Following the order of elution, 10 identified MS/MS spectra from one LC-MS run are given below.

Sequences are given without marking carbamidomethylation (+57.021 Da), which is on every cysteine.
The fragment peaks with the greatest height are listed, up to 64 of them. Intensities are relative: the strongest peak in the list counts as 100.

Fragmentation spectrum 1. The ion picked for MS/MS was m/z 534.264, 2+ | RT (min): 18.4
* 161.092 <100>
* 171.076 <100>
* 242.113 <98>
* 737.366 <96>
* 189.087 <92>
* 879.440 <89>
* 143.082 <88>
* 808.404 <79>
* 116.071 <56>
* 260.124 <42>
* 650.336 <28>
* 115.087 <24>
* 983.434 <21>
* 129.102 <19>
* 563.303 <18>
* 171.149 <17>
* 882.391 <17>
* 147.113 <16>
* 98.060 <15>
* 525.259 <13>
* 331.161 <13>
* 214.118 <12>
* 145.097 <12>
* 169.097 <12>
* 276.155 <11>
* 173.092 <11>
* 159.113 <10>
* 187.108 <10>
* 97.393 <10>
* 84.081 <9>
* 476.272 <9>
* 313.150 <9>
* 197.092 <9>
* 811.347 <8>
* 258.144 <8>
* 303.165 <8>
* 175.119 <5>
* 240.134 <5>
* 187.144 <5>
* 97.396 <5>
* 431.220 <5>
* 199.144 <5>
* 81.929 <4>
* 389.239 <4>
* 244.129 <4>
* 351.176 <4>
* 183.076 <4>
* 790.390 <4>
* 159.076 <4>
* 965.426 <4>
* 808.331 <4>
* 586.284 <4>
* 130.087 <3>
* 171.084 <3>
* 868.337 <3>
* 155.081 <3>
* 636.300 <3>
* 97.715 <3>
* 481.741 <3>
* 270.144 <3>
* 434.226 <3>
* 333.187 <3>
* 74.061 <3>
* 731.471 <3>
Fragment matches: 147.11: y1 +K, 276.16: y2 +E, 389.24: y3 +L, 476.27: y4 +S, 563.30: y5 +S, 650.34: y6 +S, 737.37: y7 +S, 808.40: y8 +A, 879.44: y9 +A, 189.09: b2 +ST, 260.12: b3 +A, 331.16: b4 +A, 129.10: y1-H2O, 130.09: y1-NH3, 258.14: y2-H2O, 790.39: y8-H2O, 431.22: y9-H2O²⁺, 481.74: y10-H2O²⁺, 171.08: b2-H2O, 242.11: b3-H2O, 313.15: b4-H2O, 161.09: a2, 303.17: a4, 525.26: precursor-H2O²⁺, 115.09: internal AA-CO, 143.08: internal AA, 145.10: internal TA-CO, 155.08: internal TA-H2O, 159.08: internal AS, 173.09: internal TA, 244.13: internal TAA, 74.06: imm T, 84.08: imm K-NH3
First choice: STAASSSSLEK
Estimated probability: 0.99
Calculated monoisotopic mass: 1066.5142 Da | Backbone bonds with an ion: 9 of 10 | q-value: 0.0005 | Measured neutral mass: 1066.513 Da

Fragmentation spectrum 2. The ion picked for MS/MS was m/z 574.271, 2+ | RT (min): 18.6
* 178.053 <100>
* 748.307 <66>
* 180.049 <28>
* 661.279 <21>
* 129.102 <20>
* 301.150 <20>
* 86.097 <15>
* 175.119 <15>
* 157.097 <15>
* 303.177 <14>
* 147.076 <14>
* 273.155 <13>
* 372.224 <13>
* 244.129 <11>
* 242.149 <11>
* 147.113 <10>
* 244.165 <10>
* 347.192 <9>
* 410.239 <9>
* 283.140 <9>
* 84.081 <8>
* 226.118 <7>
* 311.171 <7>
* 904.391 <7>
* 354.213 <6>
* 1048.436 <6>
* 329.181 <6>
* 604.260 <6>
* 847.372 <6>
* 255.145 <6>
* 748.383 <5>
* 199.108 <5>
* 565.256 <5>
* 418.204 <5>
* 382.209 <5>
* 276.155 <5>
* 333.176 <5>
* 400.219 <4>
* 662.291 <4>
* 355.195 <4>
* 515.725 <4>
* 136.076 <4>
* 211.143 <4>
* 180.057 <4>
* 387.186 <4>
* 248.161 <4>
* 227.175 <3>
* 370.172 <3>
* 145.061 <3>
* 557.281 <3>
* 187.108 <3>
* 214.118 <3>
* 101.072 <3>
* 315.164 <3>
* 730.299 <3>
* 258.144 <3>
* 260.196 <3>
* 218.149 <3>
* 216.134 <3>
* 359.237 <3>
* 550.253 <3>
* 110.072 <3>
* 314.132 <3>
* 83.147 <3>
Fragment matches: 175.12: y1 +R, 303.18: y3 +GA, 418.20: y4 +D, 157.10: b2 +VG, 244.13: b3 +S, 301.15: b4 +G, 400.22: b5 +V, 515.73: y12-H2O²⁺, 226.12: b3-H2O, 283.14: b4-H2O, 382.21: b5-H2O, 129.10: a2, 216.13: a3, 273.16: a4, 372.22: a5
First choice: VGSGVSGGEDGAR
Estimated probability: 0.99
Calculated monoisotopic mass: 1146.5265 Da | Backbone bonds with an ion: 7 of 12 | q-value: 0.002 | Species: Porites lobata | Measured neutral mass: 1146.527 Da

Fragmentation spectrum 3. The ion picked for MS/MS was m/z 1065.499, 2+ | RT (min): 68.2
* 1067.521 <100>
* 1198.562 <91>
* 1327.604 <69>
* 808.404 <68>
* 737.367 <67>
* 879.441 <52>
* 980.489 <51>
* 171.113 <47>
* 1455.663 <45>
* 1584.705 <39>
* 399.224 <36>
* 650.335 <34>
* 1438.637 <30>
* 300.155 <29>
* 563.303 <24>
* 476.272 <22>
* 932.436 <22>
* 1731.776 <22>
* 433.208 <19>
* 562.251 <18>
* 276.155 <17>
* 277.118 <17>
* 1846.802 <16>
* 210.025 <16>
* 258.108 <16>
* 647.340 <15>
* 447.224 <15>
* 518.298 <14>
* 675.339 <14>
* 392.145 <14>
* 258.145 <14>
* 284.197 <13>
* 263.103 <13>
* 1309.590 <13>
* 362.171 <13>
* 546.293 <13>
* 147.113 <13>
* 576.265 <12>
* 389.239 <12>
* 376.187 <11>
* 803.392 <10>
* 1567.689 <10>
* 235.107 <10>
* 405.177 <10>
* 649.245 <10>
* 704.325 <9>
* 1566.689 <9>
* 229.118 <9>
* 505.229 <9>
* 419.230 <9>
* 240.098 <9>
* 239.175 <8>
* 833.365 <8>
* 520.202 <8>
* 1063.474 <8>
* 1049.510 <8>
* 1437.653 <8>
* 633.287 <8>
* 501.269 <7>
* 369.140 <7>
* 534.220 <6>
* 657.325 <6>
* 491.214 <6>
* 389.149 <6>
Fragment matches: 147.11: y1 +K, 276.16: y2 +E, 389.24: y3 +L, 476.27: y4 +S, 563.30: y5 +S, 650.34: y6 +S, 737.37: y7 +S, 808.40: y8 +A, 879.44: y9 +A, 980.49: y10 +T, 1067.52: y11 +S, 1198.56: y12 +M, 1327.60: y13 +E, 1455.66: y14 +Q, 1584.71: y15 +E, 1731.78: y16 +F, 1846.80: y17 +D, 171.11: b2 +VA, 284.20: b3 +L, 399.22: b4 +D, 546.29: b5 +F, 675.34: b6 +E, 803.39: b7 +Q, 932.44: b8 +E, 1063.47: b9 +M, 1567.69: b15, 258.15: y2-H2O, 1049.51: y11-H2O, 1309.59: y13-H2O, 1437.65: y14-H2O, 1438.64: y14-NH3, 1566.69: y15-H2O, 657.33: b6-H2O, 518.30: a5, 647.34: a6, 229.12: internal LD, 235.11: internal DF-CO, 240.10: internal EQ-H2O, 258.11: internal EQ, 263.10: internal DF, 277.12: internal FE, 300.16: internal ALD, 376.19: internal LDF, 389.15: internal QEM, 392.15: internal DFE, 405.18: internal FEQ, 447.22: internal ALDF, 505.23: internal LDFE, 520.20: internal DFEQ, 534.22: internal FEQE
First choice: VALDFEQEMSTAASSSSLEK
Estimated probability: 0.99
Calculated monoisotopic mass: 2128.9834 Da | Backbone bonds with an ion: 18 of 19 | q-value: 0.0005 | Measured neutral mass: 2128.983 Da

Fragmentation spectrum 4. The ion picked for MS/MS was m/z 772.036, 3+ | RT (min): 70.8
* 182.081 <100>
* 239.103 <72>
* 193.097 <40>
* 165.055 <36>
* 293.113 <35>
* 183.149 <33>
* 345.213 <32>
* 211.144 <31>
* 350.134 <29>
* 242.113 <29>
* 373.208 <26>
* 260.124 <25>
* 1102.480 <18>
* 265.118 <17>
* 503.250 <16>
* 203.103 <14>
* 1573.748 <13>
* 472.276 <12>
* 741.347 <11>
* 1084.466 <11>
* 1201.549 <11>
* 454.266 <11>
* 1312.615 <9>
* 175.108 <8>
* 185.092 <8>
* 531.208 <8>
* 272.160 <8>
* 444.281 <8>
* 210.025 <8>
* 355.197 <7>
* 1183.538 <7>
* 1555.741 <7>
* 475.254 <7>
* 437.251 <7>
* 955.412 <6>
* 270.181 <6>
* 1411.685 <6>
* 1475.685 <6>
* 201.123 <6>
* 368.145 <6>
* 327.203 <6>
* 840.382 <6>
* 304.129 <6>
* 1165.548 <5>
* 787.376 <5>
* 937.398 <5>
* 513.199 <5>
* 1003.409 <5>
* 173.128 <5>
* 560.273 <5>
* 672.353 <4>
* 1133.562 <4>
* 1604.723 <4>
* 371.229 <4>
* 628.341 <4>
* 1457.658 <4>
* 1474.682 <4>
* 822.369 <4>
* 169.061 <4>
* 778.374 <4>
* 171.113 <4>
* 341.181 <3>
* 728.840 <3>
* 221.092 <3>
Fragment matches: 182.08: y1 +Y, 239.10: y2 +G, 368.15: y3 +E, 531.21: y4 +Y, 741.35: y6 +PI, 1165.55: y10, 203.10: b2 +TT, 260.12: b3 +G, 373.21: b4 +I, 472.28: b5 +V, 1474.68: b15, 1573.75: b16 +V, 787.38: b16²⁺, 221.09: y2-H2O, 350.13: y3-H2O, 513.20: y4-H2O, 1475.69: y14-H2O, 185.09: b2-H2O, 242.11: b3-H2O, 355.20: b4-H2O, 454.27: b5-H2O, 728.84: b15-H2O²⁺, 1555.74: b16-H2O, 778.37: b16-H2O²⁺, 175.11: a2, 345.21: a4, 444.28: a5, 171.11: internal GI, 173.13: internal TV-CO, 183.15: internal PI-CO, 201.12: internal TV, 211.14: internal PI, 265.12: internal YE-CO, 270.18: internal GIV, 272.16: internal TGI, 293.11: internal YE, 371.23: internal TGIV, 475.25: internal IVFD, 503.25: internal PIYE, 560.27: internal PIYEG
First choice: TTGIVFDSGDGVSHTVPIYEGY
Estimated probability: 0.99
Calculated monoisotopic mass: 2313.0801 Da | Backbone bonds with an ion: 11 of 21 | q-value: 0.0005 | Measured neutral mass: 2313.086 Da

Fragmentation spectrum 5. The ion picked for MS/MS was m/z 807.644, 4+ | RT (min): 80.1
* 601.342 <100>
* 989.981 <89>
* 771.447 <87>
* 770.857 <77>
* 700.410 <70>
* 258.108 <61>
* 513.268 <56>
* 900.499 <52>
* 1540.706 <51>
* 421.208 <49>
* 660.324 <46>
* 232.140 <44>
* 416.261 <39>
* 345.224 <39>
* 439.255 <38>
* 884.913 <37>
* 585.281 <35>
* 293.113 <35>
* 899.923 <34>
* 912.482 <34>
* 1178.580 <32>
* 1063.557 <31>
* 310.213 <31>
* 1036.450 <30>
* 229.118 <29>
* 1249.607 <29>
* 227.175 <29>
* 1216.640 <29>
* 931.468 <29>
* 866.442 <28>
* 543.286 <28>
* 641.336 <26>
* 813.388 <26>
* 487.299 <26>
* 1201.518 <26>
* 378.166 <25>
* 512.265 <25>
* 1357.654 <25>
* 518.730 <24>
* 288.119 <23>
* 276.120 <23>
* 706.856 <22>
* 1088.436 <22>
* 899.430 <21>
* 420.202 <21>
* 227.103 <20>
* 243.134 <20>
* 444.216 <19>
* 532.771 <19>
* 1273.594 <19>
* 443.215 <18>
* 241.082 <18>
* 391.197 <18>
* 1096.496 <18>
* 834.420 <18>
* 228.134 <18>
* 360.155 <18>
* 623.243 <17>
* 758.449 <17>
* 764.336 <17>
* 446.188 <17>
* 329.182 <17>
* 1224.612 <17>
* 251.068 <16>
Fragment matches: 641.34: y5, 813.39: y7 +GD, 1088.44: y9 +CD, 1201.52: y10 +L, 1540.71: y13 +PEI, 770.86: y13²⁺, 884.91: y15²⁺ +VE, 989.98: y17²⁺ +PI, 660.32: y17³⁺, 1036.45: b9, 310.21: internal LVP, 439.26: internal PIVE
First choice: YATICQQNGLVPIVEPEILCDGDHSLER via the M+1 peak
Estimated probability: 0.90
Calculated monoisotopic mass: 3225.5434 Da | Backbone bonds with an ion: 8 of 27 | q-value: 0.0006 | Species: Porites lobata | Measured neutral mass: 3226.547 Da (M+1 peak)

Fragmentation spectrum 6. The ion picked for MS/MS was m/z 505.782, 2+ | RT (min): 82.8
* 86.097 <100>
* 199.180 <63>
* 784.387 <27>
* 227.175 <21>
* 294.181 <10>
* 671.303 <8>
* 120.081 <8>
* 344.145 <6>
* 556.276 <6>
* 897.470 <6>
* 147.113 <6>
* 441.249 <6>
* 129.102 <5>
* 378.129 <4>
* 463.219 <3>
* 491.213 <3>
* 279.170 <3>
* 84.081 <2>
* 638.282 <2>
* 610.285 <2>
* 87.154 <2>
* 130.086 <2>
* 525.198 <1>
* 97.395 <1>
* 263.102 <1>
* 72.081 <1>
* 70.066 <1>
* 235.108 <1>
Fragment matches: 147.11: y1 +K, 294.18: y2 +F, 441.25: y3 +F, 556.28: y4 +D, 671.30: y5 +D, 784.39: y6 +L, 897.47: y7 +L, 227.18: b2 +LL, 129.10: y1-H2O, 130.09: y1-NH3, 199.18: a2, 235.11: internal DF-CO, 263.10: internal DF, 344.15: internal LDD, 378.13: internal DDF, 491.21: internal LDDF, 525.20: internal DDFF, 84.08: imm K-NH3, 86.10: imm L/I, 120.08: imm F
First choice: LLLDDFFK
Estimated probability: 0.99
Calculated monoisotopic mass: 1009.5484 Da | Backbone bonds with an ion: 7 of 7 | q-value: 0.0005 | Species: Porites lobata | Measured neutral mass: 1009.549 Da

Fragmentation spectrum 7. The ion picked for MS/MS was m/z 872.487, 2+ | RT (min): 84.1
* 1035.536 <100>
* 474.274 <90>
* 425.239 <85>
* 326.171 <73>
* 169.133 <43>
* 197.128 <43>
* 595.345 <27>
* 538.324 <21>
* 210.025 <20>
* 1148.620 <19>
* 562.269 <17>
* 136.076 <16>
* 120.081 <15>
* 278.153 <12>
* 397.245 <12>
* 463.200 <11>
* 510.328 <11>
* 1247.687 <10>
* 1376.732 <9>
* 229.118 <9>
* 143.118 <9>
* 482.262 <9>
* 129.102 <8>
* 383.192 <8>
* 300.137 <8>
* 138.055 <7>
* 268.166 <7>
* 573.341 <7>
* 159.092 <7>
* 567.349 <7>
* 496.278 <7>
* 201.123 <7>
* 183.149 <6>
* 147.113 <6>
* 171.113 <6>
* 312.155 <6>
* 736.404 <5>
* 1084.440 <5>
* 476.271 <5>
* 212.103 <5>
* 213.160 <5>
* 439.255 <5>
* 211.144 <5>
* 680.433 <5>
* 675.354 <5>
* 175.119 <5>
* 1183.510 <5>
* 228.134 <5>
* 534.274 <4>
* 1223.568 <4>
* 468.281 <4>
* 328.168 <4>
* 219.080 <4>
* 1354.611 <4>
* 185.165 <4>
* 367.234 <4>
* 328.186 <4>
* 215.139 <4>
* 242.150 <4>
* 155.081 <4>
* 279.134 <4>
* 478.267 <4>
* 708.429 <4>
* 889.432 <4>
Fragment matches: 147.11: y1 +K, 278.15: y2 +M, 474.27: y4 +PV, 573.34: y5 +V, 736.40: y6 +Y, 1035.54: y9 +PMA, 1148.62: y10 +I, 1247.69: y11 +V, 1376.73: y12 +E, 171.11: b2 +GI, 268.17: b3 +P, 367.23: b4 +V, 496.28: b5 +E, 595.35: b6 +V, 708.43: b7 +I, 129.10: y1-H2O, 478.27: b5-H2O, 143.12: a2, 468.28: a5, 567.35: a6, 680.43: a7, 300.14: internal PMA, 326.17: internal PVE, 328.17: internal PVM, 328.19: internal VEV, 425.24: internal PVEV, 439.26: internal IPVE, 463.20: internal PMAY, 538.32: internal PVEVI, 562.27: internal PMAYV, 136.08: imm Y
First choice: GIPVEVIPMAYVPVMK via the M+1 peak
Estimated probability: 0.99
Calculated monoisotopic mass: 1741.9511 Da | Backbone bonds with an ion: 11 of 15 | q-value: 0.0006 | Species: Porites lobata | Measured neutral mass: 1742.959 Da (M+1 peak)

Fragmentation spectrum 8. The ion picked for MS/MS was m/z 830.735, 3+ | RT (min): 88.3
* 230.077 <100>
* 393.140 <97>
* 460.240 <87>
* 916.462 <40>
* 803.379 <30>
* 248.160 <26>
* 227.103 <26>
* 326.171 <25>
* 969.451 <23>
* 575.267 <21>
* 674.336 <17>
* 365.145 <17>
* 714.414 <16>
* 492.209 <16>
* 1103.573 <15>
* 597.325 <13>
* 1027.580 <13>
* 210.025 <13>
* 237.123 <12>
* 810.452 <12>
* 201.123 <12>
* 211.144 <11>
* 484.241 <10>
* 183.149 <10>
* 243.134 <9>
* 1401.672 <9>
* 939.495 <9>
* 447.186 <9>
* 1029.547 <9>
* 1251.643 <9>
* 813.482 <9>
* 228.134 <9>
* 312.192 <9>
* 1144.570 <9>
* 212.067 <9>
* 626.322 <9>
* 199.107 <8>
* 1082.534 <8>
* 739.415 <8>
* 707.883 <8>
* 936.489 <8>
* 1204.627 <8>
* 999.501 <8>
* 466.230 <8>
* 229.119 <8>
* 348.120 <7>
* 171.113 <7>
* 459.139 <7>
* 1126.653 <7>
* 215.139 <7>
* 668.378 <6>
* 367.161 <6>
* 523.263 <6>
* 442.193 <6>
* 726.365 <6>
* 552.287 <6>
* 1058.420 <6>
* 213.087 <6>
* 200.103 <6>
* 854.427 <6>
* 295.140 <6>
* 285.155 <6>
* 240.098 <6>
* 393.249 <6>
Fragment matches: 248.16: y2 +TK, 460.24: y4 +PD, 575.27: y5 +D, 674.34: y6 +V, 803.38: y7 +E, 916.46: y8 +I, 1029.55: y9 +I, 1144.57: y10 +D, 1401.67: y12 +EQ, 999.50: y18²⁺, 230.08: b2 +DN, 393.14: b3 +Y, 492.21: b4 +V, 212.07: b2-H2O, 365.15: a3, 199.11: internal PE-CO, 201.12: internal EV-CO, 213.09: internal DP, 215.14: internal IE-CO, 227.10: internal PE, 229.12: internal EV, 243.13: internal IE, 326.17: internal VPE, 484.24: internal PEVSA, 597.33: internal PEVSAI
First choice: DNYVPEVSAIEQDIIEVDPDTK via the M+1 peak
Estimated probability: 0.99
Calculated monoisotopic mass: 2488.1857 Da | Backbone bonds with an ion: 12 of 21 | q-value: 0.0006 | Species: Porites lobata | Measured neutral mass: 2489.183 Da (M+1 peak)

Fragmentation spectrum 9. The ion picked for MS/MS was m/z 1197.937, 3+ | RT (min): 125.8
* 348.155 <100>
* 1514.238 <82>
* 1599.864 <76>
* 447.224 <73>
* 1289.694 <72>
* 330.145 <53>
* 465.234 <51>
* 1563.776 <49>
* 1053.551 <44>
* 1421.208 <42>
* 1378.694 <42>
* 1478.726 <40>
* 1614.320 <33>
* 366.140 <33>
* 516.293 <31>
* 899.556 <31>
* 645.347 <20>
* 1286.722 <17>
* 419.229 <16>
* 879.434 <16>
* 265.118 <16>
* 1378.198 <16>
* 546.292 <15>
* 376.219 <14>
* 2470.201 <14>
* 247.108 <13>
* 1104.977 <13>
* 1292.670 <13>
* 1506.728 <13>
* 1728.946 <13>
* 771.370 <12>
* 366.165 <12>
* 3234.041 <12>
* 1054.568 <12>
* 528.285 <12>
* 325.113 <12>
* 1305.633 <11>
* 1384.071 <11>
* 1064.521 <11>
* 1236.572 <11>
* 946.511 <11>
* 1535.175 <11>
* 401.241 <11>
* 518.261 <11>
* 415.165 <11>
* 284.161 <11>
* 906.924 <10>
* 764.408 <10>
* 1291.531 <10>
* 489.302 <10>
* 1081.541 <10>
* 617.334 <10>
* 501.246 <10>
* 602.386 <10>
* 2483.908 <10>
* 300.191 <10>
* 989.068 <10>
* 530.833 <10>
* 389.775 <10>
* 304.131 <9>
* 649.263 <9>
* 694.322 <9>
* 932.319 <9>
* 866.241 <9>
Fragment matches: 376.22: y4, 489.30: y5 +L, 602.39: y6 +L, 899.56: y9 +PSL, 1286.72: y13, 1599.86: y16 +PTD, 1053.55: y20²⁺, 1421.21: y27²⁺, 1478.73: y28²⁺ +D, 1514.24: y29²⁺ +A, 1563.78: y30²⁺ +V, 265.12: b2 +YT, 366.17: b3 +T, 465.23: b4 +V, 247.11: b2-H2O, 348.16: b3-H2O, 447.22: b4-H2O, 546.29: b5-H2O, 617.33: b6-H2O, 300.19: internal TVV, 401.24: internal TTVV
First choice: YTTVVADSGDFDTISQYKPTDATTNPSLLLAASK via the M+1 peak
Estimated probability: 0.90
Calculated monoisotopic mass: 3589.7676 Da | Backbone bonds with an ion: 13 of 33 | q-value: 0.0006 | Species: Porites lobata | Measured neutral mass: 3590.789 Da (M+1 peak)

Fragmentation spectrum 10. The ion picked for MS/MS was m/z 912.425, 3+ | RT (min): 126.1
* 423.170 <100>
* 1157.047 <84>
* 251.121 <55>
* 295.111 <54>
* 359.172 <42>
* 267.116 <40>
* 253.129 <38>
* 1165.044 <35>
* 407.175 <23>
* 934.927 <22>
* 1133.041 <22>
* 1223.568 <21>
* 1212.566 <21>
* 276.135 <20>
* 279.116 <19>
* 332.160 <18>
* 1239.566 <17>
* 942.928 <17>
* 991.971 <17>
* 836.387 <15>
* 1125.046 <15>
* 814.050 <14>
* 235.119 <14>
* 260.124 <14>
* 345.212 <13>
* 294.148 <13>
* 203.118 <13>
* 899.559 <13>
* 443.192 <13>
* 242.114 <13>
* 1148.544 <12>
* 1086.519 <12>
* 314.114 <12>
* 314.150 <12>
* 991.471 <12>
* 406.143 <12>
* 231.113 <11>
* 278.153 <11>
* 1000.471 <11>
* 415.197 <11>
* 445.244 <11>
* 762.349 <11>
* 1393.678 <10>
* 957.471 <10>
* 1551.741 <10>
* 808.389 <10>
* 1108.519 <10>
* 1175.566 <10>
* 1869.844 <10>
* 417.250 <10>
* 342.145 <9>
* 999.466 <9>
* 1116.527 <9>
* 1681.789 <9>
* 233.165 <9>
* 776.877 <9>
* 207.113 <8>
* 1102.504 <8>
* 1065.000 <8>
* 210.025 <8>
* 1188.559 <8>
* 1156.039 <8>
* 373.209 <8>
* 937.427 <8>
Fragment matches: 278.15: y2 +MK, 957.47: y8, 1086.52: y9 +E, 1223.57: y10 +H, 1393.68: y12 +GI, 1551.74: y14 +SA, 934.93: y17²⁺ +GME, 991.47: y18²⁺ +L, 1065.00: y19²⁺ +F, 1108.52: y20²⁺ +S, 1157.05: y21²⁺ +P, 295.11: b2 +M(ox)F, 423.17: b3 +Q, 1148.54: y21-NH3²⁺, 1212.57: y22-NH3²⁺, 231.11: b2-CH4SO, 359.17: b3-CH4SO, 406.14: b3-NH3, 267.12: a2, 314.15: internal PSF-H2O, 332.16: internal PSF, 445.24: internal PSFL, 991.97: y18²⁺ isotope
First choice: M(ox)FQPSFLGMESAGIHETTYNSIMK
Estimated probability: 0.90
Lower-ranked matches: MFQP(ox)SFLGMESAGIHETTYNSIMK - 0.10
The peaks do not settle the modification site.
Calculated monoisotopic mass: 2734.2441 Da | Backbone bonds with an ion: 12 of 23 | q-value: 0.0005 | Measured neutral mass: 2734.253 Da

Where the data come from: Sample: Porites lobata. Sample details: material: coral fragment; extract: host S9 post-mitochondrial protein fraction, tryptic digest. enzyme=trypsin. The peptide ions were fragmented by HCD; the mass spectrometer was Q Exactive.